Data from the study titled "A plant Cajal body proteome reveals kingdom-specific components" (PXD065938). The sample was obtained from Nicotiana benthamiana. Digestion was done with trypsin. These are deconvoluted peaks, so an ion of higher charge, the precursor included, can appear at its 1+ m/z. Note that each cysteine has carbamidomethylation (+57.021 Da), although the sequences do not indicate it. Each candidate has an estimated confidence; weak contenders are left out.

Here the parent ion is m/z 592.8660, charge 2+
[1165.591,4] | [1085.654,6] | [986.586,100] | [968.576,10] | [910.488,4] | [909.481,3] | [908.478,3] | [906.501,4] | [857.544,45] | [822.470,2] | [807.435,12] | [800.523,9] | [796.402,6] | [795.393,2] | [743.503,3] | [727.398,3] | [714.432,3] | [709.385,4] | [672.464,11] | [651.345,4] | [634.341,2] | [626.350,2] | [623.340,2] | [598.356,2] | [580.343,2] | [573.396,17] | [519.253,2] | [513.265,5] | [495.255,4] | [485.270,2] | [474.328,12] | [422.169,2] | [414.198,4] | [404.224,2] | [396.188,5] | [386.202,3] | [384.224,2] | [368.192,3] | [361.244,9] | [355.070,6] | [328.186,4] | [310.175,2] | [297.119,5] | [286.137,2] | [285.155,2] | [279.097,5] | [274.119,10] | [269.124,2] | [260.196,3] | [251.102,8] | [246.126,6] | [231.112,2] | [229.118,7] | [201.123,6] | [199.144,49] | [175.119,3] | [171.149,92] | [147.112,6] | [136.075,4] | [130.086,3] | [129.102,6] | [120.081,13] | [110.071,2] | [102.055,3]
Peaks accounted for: [(102.055, "imm. E"), (129.102, "y1-H2O"), (130.086, "y1-NH3"), (147.112, "y1"), (171.149, "a2"), (199.144, "b2"), (201.123, "internal VE-CO"), (229.118, "internal VE"), (260.196, "y2"), (285.155, "internal GGAV"), (286.137, "internal VEG"), (310.175, "b3-H2O"), (328.186, "b3"), (361.244, "y3"), (474.328, "y4"), (485.270, "a6"), (495.255, "b6-H2O"), (513.265, "b6"), (573.396, "y5"), (672.464, "y6"), (743.503, "y7"), (800.523, "y8"), (857.544, "y9"), (968.576, "y10-H2O"), (986.586, "y10"), (1085.654, "y11")]
Likeliest peptide: VVEGGAVVLTLK, probability 99%
Formula: C54H97N13O16
Precursor mass error: -0.1 ppm
Share of listed intensity explained: 73%
Bonds covered: 11 of 11
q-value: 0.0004
Neutral mass: 1183.717 Da
Residues the ladder does not order: none